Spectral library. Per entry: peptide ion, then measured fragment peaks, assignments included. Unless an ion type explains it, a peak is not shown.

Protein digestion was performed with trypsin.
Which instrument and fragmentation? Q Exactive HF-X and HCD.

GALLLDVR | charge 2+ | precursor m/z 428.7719
m/z = 101.073; rel = 14; id = a2
m/z = 129.068; rel = 9; id = b2
m/z = 157.136; rel = 10; id = AL-28 internal
m/z = 158.095; rel = 2; id = y1-17
m/z = 175.121; rel = 11; id = y1
m/z = 185.131; rel = 5; id = AL internal
m/z = 199.183; rel = 24; id = LL-28 internal
m/z = 201.126; rel = 16; id = LD-28 internal
m/z = 214.158; rel = 3; id = a3
m/z = 227.178; rel = 11; id = LL internal
m/z = 229.121; rel = 6; id = LD internal
m/z = 242.153; rel = 41; id = b3
m/z = 257.164; rel = 3; id = y2-17
m/z = 274.191; rel = 100; id = y2
m/z = 327.244; rel = 4; id = a4
m/z = 342.206; rel = 2; id = LLD internal
m/z = 355.239; rel = 5; id = b4
m/z = 389.220; rel = 18; id = y3
m/z = 419.766; rel = 2; id = prec-18(2+)
m/z = 502.305; rel = 60; id = y4
m/z = 615.391; rel = 62; id = y5
m/z = 728.478; rel = 15; id = y6
How sure: near certain

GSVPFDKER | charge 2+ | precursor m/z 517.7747
m/z = 120.083; rel = 6; id = imm(F)
m/z = 145.063; rel = 4; id = b2
m/z = 158.095; rel = 2; id = y1-17
m/z = 169.099; rel = 2; id = SV-18 internal
m/z = 175.122; rel = 10; id = y1
m/z = 187.111; rel = 9; id = SV internal
m/z = 216.137; rel = 2; id = a3
m/z = 217.137; rel = 7; id = PF-28 internal
m/z = 226.122; rel = 22; id = b3-18
m/z = 244.133; rel = 3; id = b3
m/z = 245.132; rel = 4; id = PF internal
m/z = 304.166; rel = 2; id = y2
m/z = 347.686; rel = 3; id = y5(2+)
m/z = 360.159; rel = 3; id = PFD internal
m/z = 387.206; rel = 2; id = y6-18(2+)
m/z = 396.212; rel = 100; id = y6(2+)
m/z = 432.263; rel = 12; id = y3
m/z = 445.746; rel = 6; id = y7(2+)
m/z = 508.774; rel = 4; id = prec-18(2+)
m/z = 547.291; rel = 13; id = y4
m/z = 617.306; rel = 2; id = PFDKE internal
m/z = 694.362; rel = 15; id = y5
m/z = 774.393; rel = 3; id = y6-17
m/z = 791.415; rel = 82; id = y6
m/z = 890.481; rel = 2; id = y7
How sure: near certain

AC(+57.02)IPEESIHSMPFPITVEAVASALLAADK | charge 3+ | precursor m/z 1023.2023
m/z = 129.104; rel = 3; id = y1-18
m/z = 147.115; rel = 4; id = y1
m/z = 173.131; rel = 5; id = SI-28 internal
m/z = 183.152; rel = 11; id = IP-28 internal
m/z = 201.126; rel = 6; id = SI internal
m/z = 204.083; rel = 9; id = a2
m/z = 211.147; rel = 7; id = IP internal
m/z = 217.136; rel = 4; id = PF-28 internal
m/z = 227.106; rel = 3; id = PE internal
m/z = 232.078; rel = 100; id = b2
m/z = 245.133; rel = 4; id = PF internal
m/z = 262.143; rel = 8; id = y2
m/z = 294.185; rel = 13; id = PIT-18 internal
m/z = 300.161; rel = 3; id = VEA internal
m/z = 312.196; rel = 10; id = PIT internal
m/z = 330.170; rel = 4; id = ESI internal
m/z = 333.181; rel = 12; id = y3
m/z = 345.164; rel = 24; id = b3
m/z = 356.149; rel = 7; id = PEE internal
m/z = 401.209; rel = 4; id = TVEA internal
m/z = 404.219; rel = 20; id = y4
m/z = 411.268; rel = 3; id = PITV internal
m/z = 455.271; rel = 3; id = PFPI internal
m/z = 517.305; rel = 13; id = y5
m/z = 540.310; rel = 7; id = PITVE internal
m/z = 611.350; rel = 6; id = PITVEA internal
m/z = 630.391; rel = 11; id = y6
m/z = 693.327; rel = 5; id = PEESIH internal
m/z = 701.428; rel = 13; id = y7
m/z = 784.965; rel = 6; id = y16(2+)
m/z = 788.462; rel = 30; id = y8
m/z = 798.873; rel = 3; id = b14(2+)
m/z = 859.499; rel = 35; id = y9
m/z = 896.936; rel = 3; id = b16-18(2+)
m/z = 958.568; rel = 24; id = y10
m/z = 1029.607; rel = 22; id = y11
m/z = 1158.652; rel = 26; id = y12
m/z = 1237.553; rel = 4; id = b11-18
m/z = 1255.562; rel = 9; id = b11
m/z = 1358.771; rel = 14; id = y14
m/z = 1362.222; rel = 17; id = y26(2+)
m/z = 1499.687; rel = 12; id = b13
m/z = 1568.910; rel = 5; id = y16
m/z = 1813.047; rel = 3; id = y18
How sure: near certain

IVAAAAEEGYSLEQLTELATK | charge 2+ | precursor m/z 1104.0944
m/z = 129.104; rel = 12; id = y1-18
m/z = 143.083; rel = 12; id = AA internal
m/z = 147.115; rel = 26; id = y1
m/z = 185.167; rel = 41; id = a2
m/z = 201.090; rel = 12; id = AE internal
m/z = 213.163; rel = 65; id = b2
m/z = 214.121; rel = 31; id = AAA internal
m/z = 242.152; rel = 20; id = QL internal
m/z = 243.137; rel = 12; id = LE internal
m/z = 248.164; rel = 32; id = y2
m/z = 284.200; rel = 74; id = b3
m/z = 285.160; rel = 25; id = AAAA internal
m/z = 313.191; rel = 47; id = VAAA internal
m/z = 314.174; rel = 13; id = ELA internal
m/z = 319.201; rel = 54; id = y3
m/z = 327.245; rel = 14; id = a4
m/z = 355.238; rel = 53; id = b4
m/z = 426.277; rel = 54; id = b5
m/z = 432.287; rel = 40; id = y4
m/z = 469.321; rel = 13; id = a6
m/z = 497.316; rel = 39; id = b6
m/z = 561.330; rel = 28; id = y5
m/z = 626.361; rel = 29; id = b7
m/z = 662.382; rel = 40; id = y6
m/z = 755.403; rel = 22; id = b8
m/z = 775.470; rel = 27; id = y7
m/z = 812.424; rel = 18; id = b9
m/z = 903.532; rel = 23; id = y8
m/z = 1032.570; rel = 42; id = y9
m/z = 1095.082; rel = 35; id = prec-18(2+)
m/z = 1145.655; rel = 40; id = y10
m/z = 1232.688; rel = 100; id = y11
m/z = 1395.752; rel = 46; id = y12
m/z = 1452.776; rel = 98; id = y13
m/z = 1581.817; rel = 46; id = y14
m/z = 1710.858; rel = 37; id = y15
m/z = 1781.909; rel = 30; id = y16
m/z = 1852.927; rel = 16; id = y17
How sure: near certain

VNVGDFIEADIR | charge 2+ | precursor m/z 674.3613
m/z = 102.057; rel = 7; id = imm(E)
m/z = 120.083; rel = 46; id = imm(F)
m/z = 175.122; rel = 23; id = y1
m/z = 186.126; rel = 21; id = a2
m/z = 197.095; rel = 15; id = b2-17
m/z = 214.122; rel = 100; id = b2
m/z = 288.207; rel = 51; id = y2
m/z = 313.191; rel = 9; id = b3
m/z = 403.237; rel = 7; id = y3
m/z = 474.274; rel = 11; id = y4
m/z = 603.317; rel = 23; id = y5
m/z = 716.405; rel = 21; id = y6
m/z = 863.475; rel = 26; id = y7
m/z = 978.503; rel = 14; id = y8
m/z = 1035.524; rel = 61; id = y9
m/z = 1134.595; rel = 26; id = y10
How sure: near certain